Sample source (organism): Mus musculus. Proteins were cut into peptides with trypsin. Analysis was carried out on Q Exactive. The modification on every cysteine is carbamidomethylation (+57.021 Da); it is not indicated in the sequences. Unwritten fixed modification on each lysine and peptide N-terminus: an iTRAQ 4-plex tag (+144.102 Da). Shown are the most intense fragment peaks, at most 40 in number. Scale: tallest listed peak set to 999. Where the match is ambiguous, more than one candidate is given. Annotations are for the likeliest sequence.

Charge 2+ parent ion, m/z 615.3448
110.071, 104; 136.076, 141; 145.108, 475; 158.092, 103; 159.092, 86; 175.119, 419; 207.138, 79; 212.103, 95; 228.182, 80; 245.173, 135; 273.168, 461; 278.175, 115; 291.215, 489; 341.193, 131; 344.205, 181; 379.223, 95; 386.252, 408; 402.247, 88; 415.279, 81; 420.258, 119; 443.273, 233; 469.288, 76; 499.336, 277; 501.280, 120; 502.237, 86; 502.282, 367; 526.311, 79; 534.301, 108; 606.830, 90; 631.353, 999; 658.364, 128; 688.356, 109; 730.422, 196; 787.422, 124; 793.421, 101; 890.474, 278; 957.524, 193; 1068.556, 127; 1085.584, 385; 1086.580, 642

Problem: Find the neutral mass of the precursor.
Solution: (m/z − 1.00728) × 2 = 1228.675 Da.

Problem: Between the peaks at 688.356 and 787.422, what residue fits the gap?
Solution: Delta = 99.066; match: valine (V) (residue mass 99.068).

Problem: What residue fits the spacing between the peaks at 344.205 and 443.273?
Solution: The gap comes to 99.068. The residue that fits is valine (V), residue mass 99.068.

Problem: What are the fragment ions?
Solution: 175.119 y1 | 688.356 y5 | 787.422 y6 | 957.524 y8 | 273.168 b1 | 344.205 b2 | 443.273 b3 | 158.092 y1-17 | 245.173 a1 | 415.279 a3 | 606.830 prec-17^2 | 159.092 imm W | 145.108 whole tag

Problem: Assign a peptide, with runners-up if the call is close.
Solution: QAVVAQWQR, probability 0.99

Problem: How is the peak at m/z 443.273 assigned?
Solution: The ion at m/z 443.273 is b3, corresponding to the first 3 residues (QAV), charge 1+.

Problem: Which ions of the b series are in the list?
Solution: b1, b2 and b3.